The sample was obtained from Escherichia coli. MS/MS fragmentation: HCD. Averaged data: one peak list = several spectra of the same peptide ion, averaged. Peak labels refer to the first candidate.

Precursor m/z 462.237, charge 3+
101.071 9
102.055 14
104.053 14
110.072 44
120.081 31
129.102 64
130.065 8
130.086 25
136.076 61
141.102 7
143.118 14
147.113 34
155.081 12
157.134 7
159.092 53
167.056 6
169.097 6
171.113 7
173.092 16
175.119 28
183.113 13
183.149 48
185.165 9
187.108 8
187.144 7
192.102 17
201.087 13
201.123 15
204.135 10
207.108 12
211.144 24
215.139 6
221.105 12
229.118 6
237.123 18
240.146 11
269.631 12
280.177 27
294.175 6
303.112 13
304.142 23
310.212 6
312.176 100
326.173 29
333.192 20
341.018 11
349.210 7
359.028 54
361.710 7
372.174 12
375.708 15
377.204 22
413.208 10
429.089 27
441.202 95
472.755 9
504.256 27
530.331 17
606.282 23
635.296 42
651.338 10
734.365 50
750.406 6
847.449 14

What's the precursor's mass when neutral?
1383.689 Da, obtained as 3 × (m/z − 1.00728).

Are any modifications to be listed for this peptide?
Yes, specifically oxidation on M1.

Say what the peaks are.
| m/z | ion |
|---|---|
| 441.202 | b(3) |
| 129.102 | y(1)-H2O |
| 159.092 | Imm-W |
| 734.365 | y(6) |
| 110.072 | Imm-H |
| 635.296 | y(5) |
| 147.113 | y(1) |
| 326.173 | b(5)++ |
| 504.256 | y(4) |
| 130.086 | y(1)-NH3 |
| 304.142 | b(2) |
| 377.204 | b(3)-CH4SO |
| 333.192 | y(2) |
| 375.708 | b(6)++ |
| 104.053 | Imm-M |
| 847.449 | y(7) |
| 303.112 | int MGN |
| 269.631 | b(4)++ |
| 221.105 | b(3)++ |
| 240.146 | b(2)-CH4SO |
| 413.208 | a(3) |
| 651.338 | b(5) |
| 472.755 | y(8)++ |
| 750.406 | b(6) |
| 310.212 | int PLV |

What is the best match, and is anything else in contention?
M(+15.99)RHPLVMGNWK
Posterior probability: 0.99

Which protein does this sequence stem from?
Triosephosphate isomerase (tpiA, P0A858), residues 1 to 11.

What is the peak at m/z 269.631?
m/z 269.631 is due to b(4)++, that is, the first 4 residues (MRHP), charge 2+.

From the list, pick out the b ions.
b2, b3, b4, b5 and b6.